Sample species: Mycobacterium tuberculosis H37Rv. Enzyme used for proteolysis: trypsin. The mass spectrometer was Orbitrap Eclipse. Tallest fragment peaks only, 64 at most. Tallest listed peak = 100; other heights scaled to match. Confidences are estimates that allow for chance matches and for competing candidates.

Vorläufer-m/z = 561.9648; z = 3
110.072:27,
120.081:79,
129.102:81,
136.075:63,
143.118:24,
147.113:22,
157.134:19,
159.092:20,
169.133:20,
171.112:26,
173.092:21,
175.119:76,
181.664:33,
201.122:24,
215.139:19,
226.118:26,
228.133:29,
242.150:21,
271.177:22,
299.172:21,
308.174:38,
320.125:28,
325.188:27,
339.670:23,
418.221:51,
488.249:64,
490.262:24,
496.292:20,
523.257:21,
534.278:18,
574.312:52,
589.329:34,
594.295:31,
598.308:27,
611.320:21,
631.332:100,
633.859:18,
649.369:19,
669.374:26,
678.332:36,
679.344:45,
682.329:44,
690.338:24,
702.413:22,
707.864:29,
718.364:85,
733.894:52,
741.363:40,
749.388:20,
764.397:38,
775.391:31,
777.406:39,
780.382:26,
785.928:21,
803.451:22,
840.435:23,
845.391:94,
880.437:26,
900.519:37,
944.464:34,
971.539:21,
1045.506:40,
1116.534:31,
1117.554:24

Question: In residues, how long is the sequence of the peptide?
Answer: Peptide length = 17 residues.

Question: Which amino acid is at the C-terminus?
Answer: Arginine, R.

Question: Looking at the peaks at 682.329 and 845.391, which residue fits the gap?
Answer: The gap amounts to 163.062; the matching residue is tyrosine (Y) at residue mass 163.063.

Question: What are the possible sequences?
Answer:
1) GVLGGLAATVYGHPSER [very high, 99%]

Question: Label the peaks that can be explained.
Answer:
  175.119 y1
  488.249 y4
  682.329 y6
  845.391 y7
  944.464 y8
  1045.506 y9
  523.257 y9(2+)
  1116.534 y10
  594.295 y11(2+)
  679.344 y13(2+)
  707.864 y14(2+)
  764.397 y15(2+)
  129.102 a2
  228.133 int LGG
  242.150 int GLA
  299.172 int GGLA
  110.072 Imm-H
  136.075 Imm-Y